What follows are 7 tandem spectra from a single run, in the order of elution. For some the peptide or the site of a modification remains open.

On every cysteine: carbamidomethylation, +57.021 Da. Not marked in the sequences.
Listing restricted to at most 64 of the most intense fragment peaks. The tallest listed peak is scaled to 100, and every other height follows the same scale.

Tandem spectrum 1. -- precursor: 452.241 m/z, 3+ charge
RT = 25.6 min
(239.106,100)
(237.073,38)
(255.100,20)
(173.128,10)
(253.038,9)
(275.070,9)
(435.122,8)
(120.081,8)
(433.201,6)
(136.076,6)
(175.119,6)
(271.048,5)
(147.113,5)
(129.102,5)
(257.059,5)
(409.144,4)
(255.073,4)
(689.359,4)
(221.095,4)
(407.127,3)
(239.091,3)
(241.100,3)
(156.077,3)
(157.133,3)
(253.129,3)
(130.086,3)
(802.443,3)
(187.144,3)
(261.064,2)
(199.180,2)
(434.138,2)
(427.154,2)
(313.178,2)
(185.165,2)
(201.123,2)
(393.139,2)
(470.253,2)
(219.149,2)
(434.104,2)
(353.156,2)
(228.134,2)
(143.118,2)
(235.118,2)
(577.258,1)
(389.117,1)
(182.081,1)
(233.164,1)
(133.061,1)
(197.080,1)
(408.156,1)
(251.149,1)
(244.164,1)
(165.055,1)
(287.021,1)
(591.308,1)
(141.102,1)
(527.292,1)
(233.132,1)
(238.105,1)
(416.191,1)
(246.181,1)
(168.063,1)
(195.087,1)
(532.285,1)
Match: SINTHLGIEQSR
Estimated confidence: 55%
What each peak is:
| m/z | ion |
|---|---|
| 175.119 | y1 |
| 689.359 | y6 |
| 802.443 | y7 |
| 470.253 | y8 2+ |
| 201.123 | b2 |
| 173.128 | a2 |

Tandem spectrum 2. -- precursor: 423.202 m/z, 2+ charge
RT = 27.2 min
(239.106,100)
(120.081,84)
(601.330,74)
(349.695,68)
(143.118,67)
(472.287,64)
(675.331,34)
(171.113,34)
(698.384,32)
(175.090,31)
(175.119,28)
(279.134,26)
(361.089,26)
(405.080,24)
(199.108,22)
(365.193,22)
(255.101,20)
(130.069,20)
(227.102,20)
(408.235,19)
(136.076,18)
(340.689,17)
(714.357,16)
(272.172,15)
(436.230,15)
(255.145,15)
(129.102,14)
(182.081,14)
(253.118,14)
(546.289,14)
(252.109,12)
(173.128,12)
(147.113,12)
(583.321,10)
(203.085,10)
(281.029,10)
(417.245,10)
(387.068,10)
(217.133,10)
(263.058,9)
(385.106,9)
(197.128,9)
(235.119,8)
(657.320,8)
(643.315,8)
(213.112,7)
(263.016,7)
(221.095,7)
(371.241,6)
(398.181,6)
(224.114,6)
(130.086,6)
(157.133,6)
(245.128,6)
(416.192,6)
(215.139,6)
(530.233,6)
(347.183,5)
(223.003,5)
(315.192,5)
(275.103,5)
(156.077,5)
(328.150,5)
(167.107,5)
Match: MALNHPY
Estimated confidence: 90%
Taxon: Homo sapiens | Cleavage: one end was not made by the enzyme | Order taken from the database: none
What each peak is:
| m/z | ion |
|---|---|
| 182.081 | y1 |
| 279.134 | y2 |
| 416.192 | y3 |
| 530.233 | y4 |
| 643.315 | y5 |
| 714.357 | y6 |
| 203.085 | b2 |
| 398.181 | y3-H2O |
| 175.090 | a2 |
| 136.076 | imm(Y) |

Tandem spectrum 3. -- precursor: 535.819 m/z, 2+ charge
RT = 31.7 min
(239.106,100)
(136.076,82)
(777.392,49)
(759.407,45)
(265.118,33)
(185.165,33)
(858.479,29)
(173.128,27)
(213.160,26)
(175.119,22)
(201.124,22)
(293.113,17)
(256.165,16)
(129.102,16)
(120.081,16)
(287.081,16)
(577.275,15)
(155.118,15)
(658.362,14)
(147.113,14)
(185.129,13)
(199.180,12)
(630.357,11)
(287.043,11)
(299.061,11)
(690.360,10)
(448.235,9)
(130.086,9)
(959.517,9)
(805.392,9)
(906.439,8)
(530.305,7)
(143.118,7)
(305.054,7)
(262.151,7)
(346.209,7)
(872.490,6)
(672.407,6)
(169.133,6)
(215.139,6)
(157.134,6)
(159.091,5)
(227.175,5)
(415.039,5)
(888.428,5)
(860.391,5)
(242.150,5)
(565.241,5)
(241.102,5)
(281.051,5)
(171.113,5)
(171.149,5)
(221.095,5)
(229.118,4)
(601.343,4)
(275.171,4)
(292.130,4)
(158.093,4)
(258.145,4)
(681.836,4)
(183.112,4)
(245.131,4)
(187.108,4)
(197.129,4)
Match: VLVTGAGAGLGR
Estimated confidence: 99%
Taxon: Homo sapiens | Cleavage: one end was not made by the enzyme | Order taken from the database: V1-L2, G7-G11
What each peak is:
| m/z | ion |
|---|---|
| 175.119 | y1 |
| 530.305 | y6 |
| 601.343 | y7 |
| 658.362 | y8 |
| 759.407 | y9 |
| 858.479 | y10 |
| 213.160 | b2 |
| 158.093 | y1-NH3 |
| 185.165 | a2 |
| 242.150 | int(AGL) |
| 258.145 | int(VTG) |

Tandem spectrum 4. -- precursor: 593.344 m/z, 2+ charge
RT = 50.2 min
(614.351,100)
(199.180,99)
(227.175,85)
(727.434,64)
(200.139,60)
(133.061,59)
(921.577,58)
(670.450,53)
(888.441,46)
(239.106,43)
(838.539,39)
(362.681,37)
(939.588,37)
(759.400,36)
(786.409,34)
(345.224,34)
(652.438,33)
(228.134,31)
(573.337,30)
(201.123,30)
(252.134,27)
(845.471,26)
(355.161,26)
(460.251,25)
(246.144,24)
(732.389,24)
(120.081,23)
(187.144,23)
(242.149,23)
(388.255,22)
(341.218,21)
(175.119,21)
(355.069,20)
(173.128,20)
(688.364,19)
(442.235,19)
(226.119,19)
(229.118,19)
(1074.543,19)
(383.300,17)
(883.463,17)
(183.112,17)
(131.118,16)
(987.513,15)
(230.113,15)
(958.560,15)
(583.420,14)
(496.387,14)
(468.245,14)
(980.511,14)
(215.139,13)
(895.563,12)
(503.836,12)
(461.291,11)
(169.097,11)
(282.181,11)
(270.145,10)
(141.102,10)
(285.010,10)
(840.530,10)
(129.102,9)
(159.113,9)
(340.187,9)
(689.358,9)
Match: NLLINTEGAIK
Estimated confidence: 65%
What each peak is:
| m/z | ion |
|---|---|
| 388.255 | y4 |
| 732.389 | y7 |
| 845.471 | y8 |
| 958.560 | y9 |
| 228.134 | b2 |
| 341.218 | b3 |
| 129.102 | y1-H2O |
| 200.139 | a2 |

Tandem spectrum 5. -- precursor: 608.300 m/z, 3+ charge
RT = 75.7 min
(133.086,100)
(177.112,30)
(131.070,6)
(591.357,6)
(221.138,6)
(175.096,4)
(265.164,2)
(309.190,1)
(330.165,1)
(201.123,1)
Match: VFEHVDQDLTTYLDK
Estimated confidence: 30%
What each peak is: nothing assigned

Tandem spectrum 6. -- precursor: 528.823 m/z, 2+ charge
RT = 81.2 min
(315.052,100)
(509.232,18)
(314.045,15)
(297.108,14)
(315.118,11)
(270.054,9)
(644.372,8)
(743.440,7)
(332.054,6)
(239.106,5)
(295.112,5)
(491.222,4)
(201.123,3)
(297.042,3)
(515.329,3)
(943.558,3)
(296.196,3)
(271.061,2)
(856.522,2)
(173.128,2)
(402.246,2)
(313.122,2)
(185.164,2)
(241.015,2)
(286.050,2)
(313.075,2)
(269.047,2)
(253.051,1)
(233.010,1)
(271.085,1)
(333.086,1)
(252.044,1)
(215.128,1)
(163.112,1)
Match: LSLVELAVGR
Estimated confidence: 90%
Taxon: Homo sapiens | Cleavage: one end was not made by the enzyme | Order taken from the database: A7-R10
What each peak is:
| m/z | ion |
|---|---|
| 402.246 | y4 |
| 515.329 | y5 |
| 644.372 | y6 |
| 743.440 | y7 |
| 856.522 | y8 |
| 943.558 | y9 |
| 201.123 | b2 |
| 296.196 | b3-H2O |
| 173.128 | a2 |

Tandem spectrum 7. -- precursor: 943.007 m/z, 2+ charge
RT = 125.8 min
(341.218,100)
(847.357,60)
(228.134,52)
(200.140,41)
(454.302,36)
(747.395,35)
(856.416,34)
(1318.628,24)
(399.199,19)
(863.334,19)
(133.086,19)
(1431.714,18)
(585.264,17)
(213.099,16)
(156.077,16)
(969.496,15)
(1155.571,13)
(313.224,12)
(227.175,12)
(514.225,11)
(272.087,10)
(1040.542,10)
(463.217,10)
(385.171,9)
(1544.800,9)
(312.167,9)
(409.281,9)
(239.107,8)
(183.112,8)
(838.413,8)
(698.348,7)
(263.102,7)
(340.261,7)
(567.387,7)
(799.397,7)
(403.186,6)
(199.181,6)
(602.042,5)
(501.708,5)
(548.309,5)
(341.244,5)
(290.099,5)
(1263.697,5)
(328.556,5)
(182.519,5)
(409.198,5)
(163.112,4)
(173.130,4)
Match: NLLILYDAIGTLADSVGH
Estimated confidence: 99%
Cleavage: one end was not made by the enzyme | Order taken from the database: N1-L2
What each peak is:
| m/z | ion |
|---|---|
| 156.077 | y1 |
| 213.099 | y2 |
| 312.167 | y3 |
| 399.199 | y4 |
| 514.225 | y5 |
| 585.264 | y6 |
| 698.348 | y7 |
| 799.397 | y8 |
| 856.416 | y9 |
| 969.496 | y10 |
| 1040.542 | y11 |
| 1155.571 | y12 |
| 1318.628 | y13 |
| 1431.714 | y14 |
| 1544.800 | y15 |
| 228.134 | b2 |
| 341.218 | b3 |
| 454.302 | b4 |
| 567.387 | b5 |
| 838.413 | y9-H2O |
| 200.140 | a2 |
| 313.224 | a3 |
| 199.181 | int(LL-CO) |
| 227.175 | int(LL) |
| 340.261 | int(LLI) |
| 463.217 | int(LYDA) |

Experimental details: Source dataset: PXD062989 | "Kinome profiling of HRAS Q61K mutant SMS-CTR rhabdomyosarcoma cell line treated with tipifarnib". The sample was taken from Homo sapiens. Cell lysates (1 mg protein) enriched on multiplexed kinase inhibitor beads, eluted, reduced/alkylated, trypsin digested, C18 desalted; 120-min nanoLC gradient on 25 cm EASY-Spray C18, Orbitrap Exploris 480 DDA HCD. Sample details: strain: SMS-CTR; material: rhabdomyosarcoma cell line; genotype: HRAS Q61K mutant; extract: multiplexed kinase inhibitor bead enrichment. Protease for the digest: trypsin. Fragmentation mode: HCD.